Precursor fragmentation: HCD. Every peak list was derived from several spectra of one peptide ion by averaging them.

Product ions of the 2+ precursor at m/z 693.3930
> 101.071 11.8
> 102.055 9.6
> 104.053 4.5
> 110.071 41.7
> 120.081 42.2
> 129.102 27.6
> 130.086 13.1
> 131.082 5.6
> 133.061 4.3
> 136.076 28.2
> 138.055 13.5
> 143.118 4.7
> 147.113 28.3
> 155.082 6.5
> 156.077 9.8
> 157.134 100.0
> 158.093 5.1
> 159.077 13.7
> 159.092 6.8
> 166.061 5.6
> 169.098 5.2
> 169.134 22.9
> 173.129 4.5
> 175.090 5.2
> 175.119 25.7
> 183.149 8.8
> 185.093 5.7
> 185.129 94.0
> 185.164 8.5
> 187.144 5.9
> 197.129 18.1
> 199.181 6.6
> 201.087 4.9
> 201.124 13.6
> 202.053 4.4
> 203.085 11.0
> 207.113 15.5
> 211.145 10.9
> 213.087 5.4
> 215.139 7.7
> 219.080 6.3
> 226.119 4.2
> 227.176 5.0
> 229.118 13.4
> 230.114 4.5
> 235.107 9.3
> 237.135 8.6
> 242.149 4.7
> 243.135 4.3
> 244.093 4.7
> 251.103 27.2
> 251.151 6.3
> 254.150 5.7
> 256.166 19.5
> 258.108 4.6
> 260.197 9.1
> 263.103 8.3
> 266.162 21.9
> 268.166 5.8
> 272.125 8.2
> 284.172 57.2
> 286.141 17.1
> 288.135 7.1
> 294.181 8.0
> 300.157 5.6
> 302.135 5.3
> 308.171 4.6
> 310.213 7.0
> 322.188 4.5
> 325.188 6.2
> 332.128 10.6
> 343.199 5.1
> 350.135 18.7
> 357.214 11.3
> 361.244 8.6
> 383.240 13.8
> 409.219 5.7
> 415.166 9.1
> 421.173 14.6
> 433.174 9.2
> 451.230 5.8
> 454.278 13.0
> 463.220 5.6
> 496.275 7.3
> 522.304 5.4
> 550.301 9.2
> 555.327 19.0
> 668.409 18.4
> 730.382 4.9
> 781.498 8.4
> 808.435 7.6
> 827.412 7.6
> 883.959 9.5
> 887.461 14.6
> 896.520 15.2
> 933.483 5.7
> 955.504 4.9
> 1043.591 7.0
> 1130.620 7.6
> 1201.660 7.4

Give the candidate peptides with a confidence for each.
ALASFDILTAVHK, confident

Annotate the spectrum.
  147.113 y1
  284.172 y2
  383.240 y3
  454.278 y4
  555.327 y5
  668.409 y6
  781.498 y7
  896.520 y8
  1043.591 y9
  522.304 y9++
  1130.620 y10
  1201.660 y11
  185.129 b2
  256.166 b3
  343.199 b4
  129.102 y1-H2O
  130.086 y1-NH3
  266.162 y2-H2O
  325.188 b4-H2O
  157.134 a2
  131.082 int. AS-CO
  159.077 int. AS
  187.144 int. LT-CO
  197.129 int. LT-H2O
  199.181 int. IL-CO
  201.124 int. DI-CO
  207.113 int. SF-CO
  215.139 int. LT
  227.176 int. IL
  229.118 int. DI
  235.107 int. SF
  237.135 int. VH
  263.103 int. FD
  308.171 int. AVH
  332.128 int. SFD-H2O
  350.135 int. SFD
  409.219 int. TAVH
  421.173 int. ASFD
  463.220 int. SFDI
  110.071 immonium H
  120.081 immonium F